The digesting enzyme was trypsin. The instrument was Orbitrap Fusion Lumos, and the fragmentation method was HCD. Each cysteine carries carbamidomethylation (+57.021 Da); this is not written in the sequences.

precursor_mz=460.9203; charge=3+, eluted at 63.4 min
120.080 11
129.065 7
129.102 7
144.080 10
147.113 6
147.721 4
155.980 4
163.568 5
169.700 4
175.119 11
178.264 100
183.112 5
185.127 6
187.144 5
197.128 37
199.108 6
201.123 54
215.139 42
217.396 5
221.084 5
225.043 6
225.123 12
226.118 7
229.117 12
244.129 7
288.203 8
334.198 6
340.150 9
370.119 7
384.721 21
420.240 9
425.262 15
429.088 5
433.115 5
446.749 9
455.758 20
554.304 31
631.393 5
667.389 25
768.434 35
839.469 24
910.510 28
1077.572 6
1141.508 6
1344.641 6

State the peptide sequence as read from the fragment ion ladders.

The 3+ precursor at m/z 460.9203 corresponds to a neutral mass of 1379.739 Da.

Starting from water plus a proton (19.018), the y series reads from the C-terminus:
y1 175.119: +156.101 = R
y2 288.203: +113.084 = L/I
y3 425.262: +137.059 = H
y4 554.304: +129.042 = E
y5 667.389: +113.085 = L/I
y6 768.434: +101.045 = T
y7 839.469: +71.035 = A
y8 910.510: +71.041 = A
Taking the last y ion from MH+ leaves 470.24 = a gap of unknown composition

Putting the steps together: [470.24 Da]AATLEHLR. This is not a full sequence. Each L may be isoleucine.

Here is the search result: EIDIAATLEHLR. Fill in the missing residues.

EIDI weighs 470.238, for the gap of 470.24.
Peptide mass: 1379.741 Da (calculated).

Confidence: 0.99
Assigned peaks: 201.123 is int(ID-CO); 215.139 is a2; 768.434 is y6; 554.304 is y4; 910.510 is y8; 667.389 is y5; 839.469 is y7; 384.721 is y6^2+; 455.758 is y8^2+; 425.262 is y3; 229.117 is int(ID); 225.123 is b2-H2O; 175.119 is y1; 420.240 is y7^2+; 340.150 is b3-H2O; 446.749 is y8-H2O^2+; 288.203 is y2; 226.118 is int(AAT-H2O); 244.129 is int(AAT); 185.127 is int(IA); 334.198 is y5^2+